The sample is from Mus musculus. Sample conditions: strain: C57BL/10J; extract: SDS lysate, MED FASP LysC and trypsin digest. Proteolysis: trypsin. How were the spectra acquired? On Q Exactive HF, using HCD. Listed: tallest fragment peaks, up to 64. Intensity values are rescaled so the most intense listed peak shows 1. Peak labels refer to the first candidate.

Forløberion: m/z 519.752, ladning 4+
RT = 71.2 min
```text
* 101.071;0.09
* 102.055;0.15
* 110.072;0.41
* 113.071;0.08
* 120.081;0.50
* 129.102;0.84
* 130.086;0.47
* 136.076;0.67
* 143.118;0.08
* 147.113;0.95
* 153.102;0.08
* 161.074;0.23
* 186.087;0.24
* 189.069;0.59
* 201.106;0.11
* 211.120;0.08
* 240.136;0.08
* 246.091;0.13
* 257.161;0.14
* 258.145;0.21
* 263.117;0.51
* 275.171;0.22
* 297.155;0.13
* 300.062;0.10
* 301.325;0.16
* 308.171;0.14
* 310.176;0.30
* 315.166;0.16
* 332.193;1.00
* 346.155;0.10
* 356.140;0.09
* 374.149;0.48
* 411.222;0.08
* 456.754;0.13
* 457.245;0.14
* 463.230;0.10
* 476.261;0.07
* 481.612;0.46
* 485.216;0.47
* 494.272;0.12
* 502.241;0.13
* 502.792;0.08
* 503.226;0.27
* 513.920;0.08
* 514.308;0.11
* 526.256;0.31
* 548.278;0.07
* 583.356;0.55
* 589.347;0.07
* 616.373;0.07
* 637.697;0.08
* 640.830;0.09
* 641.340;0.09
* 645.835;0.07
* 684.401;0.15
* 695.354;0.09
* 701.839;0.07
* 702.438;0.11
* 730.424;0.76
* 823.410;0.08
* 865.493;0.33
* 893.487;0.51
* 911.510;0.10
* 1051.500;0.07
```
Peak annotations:
147.113: y1 +K
411.222: y3 +YT
548.278: y4 +H
695.354: y5 +F
823.410: y6 +Q
1051.500: y8 +PM
526.256: y8 2+
308.171: b3 +GLH
494.272: b5 +VS
129.102: y1-H2O
130.086: y1-NH3
153.102: b2-H2O
476.261: b5-H2O
589.347: b6-H2O
143.118: a2
101.071: imm Q
110.072: imm H
120.081: imm F
136.076: imm Y
Interpretation: GLHVSLSTDDPMQFHYTK, probability 90%
Modified residues: none | Explained intensity: 34% | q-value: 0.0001 | Protein: AMP deaminase 3 (Ampd3, O08739) | Location: 654-671 | Organism: Mus musculus | Residues whose order the peaks leave open: G1-H3, V4-S5, L6-D10, P11-M12, Y16-T17